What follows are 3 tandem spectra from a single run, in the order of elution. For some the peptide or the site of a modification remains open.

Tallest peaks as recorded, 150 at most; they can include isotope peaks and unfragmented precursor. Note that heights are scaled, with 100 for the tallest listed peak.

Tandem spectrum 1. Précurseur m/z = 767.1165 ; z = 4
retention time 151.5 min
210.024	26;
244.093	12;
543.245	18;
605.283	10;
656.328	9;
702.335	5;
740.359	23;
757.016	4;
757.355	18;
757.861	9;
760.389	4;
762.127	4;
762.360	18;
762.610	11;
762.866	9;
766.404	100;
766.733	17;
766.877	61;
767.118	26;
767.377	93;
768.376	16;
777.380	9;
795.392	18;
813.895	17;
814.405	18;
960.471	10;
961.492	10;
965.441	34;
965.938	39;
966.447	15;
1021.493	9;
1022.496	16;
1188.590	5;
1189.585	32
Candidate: ELTNHSLPEIGDMFGGRDHTTVLHAC[Carbamidomethyl]R as its M+2 isotope
Confidence: strong
Matched peaks:
mz,ion
543.25,y4
656.33,y5
605.28,y10++
740.36,y13++
813.90,y14++
965.44,y17++
757.02,y20+++
795.39,b7
1021.49,b9
777.38,b7-H2O
762.13,precursor-H2O++++
762.36,precursor-NH3++++
757.36,y20+++ M+1
762.61,precursor-NH3++++ M+1
762.87,precursor-NH3++++ M+2
965.94,y17++ M+1
966.45,y17++ M+2
1022.50,b9 M+1

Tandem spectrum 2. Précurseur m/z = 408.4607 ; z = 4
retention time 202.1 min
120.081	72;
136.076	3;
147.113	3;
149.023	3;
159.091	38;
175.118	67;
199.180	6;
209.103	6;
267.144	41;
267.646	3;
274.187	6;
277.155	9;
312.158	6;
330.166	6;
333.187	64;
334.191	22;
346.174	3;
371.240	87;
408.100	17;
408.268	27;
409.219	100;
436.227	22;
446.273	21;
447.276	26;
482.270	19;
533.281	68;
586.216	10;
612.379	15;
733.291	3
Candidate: AHDFDFWVLQPVR as its M+1 isotope
Confidence: very strong
Matched peaks:
mz,ion
175.12,y1
274.19,y2
371.24,y3
612.38,y5
209.10,b2
586.22,b5
733.29,b6
482.27,y4-NH3
120.08,Imm-F
159.09,Imm-W

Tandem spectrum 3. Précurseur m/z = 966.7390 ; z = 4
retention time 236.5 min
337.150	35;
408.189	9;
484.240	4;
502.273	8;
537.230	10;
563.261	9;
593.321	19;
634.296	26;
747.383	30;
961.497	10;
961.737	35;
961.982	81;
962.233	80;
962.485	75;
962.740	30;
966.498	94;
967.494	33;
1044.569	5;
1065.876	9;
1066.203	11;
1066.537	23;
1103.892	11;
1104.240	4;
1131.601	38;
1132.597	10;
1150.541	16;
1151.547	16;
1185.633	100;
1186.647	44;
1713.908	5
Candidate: QPQAELAIALTHAQLQMDRGENDGALETLLAMQER as its M+2 isotope
Confidence: weak
Matched peaks:
mz,ion
563.26,y4
634.30,y5
747.38,y6
961.50,y8
1065.88,y29+++
1713.91,b16
1185.63,y10-H2O
593.32,y10-H2O++
337.15,b3-NH3
408.19,b4-NH3
537.23,b5-NH3
961.74,precursor-H2O++++
961.98,precursor-NH3++++
962.23,precursor-NH3++++ M+1
962.49,precursor-NH3++++ M+2
962.74,precursor-NH3++++ M+3
1066.20,y29+++ M+1
1066.54,y29+++ M+2
1186.65,y10-H2O M+1

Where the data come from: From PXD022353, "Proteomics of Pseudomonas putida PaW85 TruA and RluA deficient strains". Species of origin: Pseudomonas putida KT2440. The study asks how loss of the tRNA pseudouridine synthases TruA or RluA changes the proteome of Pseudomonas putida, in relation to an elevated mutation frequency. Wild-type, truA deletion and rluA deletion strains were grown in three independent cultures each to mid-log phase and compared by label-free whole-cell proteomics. Experimental condition: strain: PaW85 (KT2440 isogenic); material: whole cells; genotype: truA deletion; medium: M9 glucose + casamino acids; time: mid-log phase. Peptides were generated by digestion with trypsin. Spectra from LTQ Orbitrap XL.